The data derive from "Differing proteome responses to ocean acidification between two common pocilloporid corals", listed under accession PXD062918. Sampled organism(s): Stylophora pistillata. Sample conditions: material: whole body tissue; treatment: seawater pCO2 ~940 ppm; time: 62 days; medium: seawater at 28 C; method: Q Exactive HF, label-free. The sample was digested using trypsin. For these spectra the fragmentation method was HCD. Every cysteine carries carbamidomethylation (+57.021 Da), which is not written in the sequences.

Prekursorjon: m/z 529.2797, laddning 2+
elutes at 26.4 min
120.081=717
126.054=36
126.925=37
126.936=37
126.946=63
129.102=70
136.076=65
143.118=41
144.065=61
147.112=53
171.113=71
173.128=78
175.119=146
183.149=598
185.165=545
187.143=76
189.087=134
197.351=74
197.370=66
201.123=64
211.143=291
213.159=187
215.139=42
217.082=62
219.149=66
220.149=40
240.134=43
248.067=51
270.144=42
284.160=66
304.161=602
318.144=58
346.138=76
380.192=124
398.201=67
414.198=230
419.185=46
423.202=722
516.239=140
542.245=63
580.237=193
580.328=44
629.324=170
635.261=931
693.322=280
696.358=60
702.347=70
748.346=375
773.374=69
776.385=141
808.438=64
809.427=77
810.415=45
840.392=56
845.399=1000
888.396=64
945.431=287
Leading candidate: VLPLTDDER (near certain)
Chemical formula: C45H76N12O17; Calculated mass: 1056.5451 Da; Explained intensity: 61%; Organism: Stylophora pistillata; Neutral mass: 1056.545 Da; Residues whose order the peaks leave open: V1-L2, T5-D6
Ion assignments: y1 +R 175.12, y2 +E 304.16, y3 +D 419.19, y5 +TD 635.26, y6 +L 748.35, y7 +P 845.40, y7²⁺ 423.20, b2 +VL 213.16, y7-H2O²⁺ 414.20, a2 185.17, internal-LP-CO 183.15, internal-LT-CO 187.14, internal-TD-CO 189.09, internal-LP 211.14, internal-LT 215.14, internal-TD 217.08, internal-PLTDD 542.25